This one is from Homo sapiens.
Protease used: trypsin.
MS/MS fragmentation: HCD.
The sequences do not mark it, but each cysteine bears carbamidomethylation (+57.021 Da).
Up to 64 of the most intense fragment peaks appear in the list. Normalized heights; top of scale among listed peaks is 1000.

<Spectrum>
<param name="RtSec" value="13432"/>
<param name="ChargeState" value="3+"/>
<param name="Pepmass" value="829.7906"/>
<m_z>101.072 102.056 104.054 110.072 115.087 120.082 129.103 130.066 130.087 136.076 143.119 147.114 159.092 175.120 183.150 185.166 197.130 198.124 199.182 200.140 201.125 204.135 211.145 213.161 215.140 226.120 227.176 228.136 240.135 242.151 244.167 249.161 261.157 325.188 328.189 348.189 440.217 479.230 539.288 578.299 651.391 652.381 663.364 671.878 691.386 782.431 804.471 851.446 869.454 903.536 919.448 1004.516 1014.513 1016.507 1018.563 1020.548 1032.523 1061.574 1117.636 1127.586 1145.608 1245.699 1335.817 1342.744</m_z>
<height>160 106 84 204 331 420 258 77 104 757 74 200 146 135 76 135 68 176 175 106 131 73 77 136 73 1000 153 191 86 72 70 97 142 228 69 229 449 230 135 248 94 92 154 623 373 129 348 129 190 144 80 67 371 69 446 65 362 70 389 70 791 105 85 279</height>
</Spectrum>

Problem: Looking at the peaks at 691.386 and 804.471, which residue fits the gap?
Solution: It works out to 113.085, which fits leucine or isoleucine (L/I) (residue mass 113.084).

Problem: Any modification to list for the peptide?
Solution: Nope.

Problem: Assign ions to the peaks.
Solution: immonium Q 101.072 | immonium M 104.054 | immonium H 110.072 | y1-H2O 129.103 | y1-NH3 130.087 | immonium Y 136.076 | y1 147.114 | internal LP-CO 183.150 | internal LV-CO 185.166 | internal PQ-CO 198.124 | a2 199.182 | internal QV-CO 200.140 | internal VT 201.125 | y2 204.135 | internal LP 211.145 | internal LV 213.161 | internal PQ 226.120 | b2 227.176 | internal QV 228.136 | y3 261.157 | internal PQV 325.188 | internal DVI 328.189 | y4 348.189 | internal PQVD 440.217 | y5 479.230 | internal PQVDV 539.288 | y6 578.299 | b6 651.391 | y13-NH3^2 663.364 | y13^2 671.878 | y7 691.386 | b7 782.431 | y8 804.471 | b8-H2O 851.446 | b8 869.454 | y9 903.536 | b9-H2O 1014.513 | y10 1018.563 | b9 1032.523 | b19-H2O^2 1061.574 | y11 1117.636 | b10-H2O 1127.586 | b10 1145.608 | y12 1245.699 | y13 1342.744

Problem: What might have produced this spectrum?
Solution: ILVTHSMSYLPQVDVIIVMSGGK - very high

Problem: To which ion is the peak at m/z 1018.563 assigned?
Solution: Identity of m/z 1018.563: y10 - the last 10 residues (DVIIVMSGGK), charge 1+.

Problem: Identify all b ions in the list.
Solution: b2, b6, b7, b8, b9 and b10.

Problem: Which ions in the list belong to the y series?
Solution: y1, y2, y3, y4, y5, y6, y7, y8, y9, y10, y11, y12 and y13.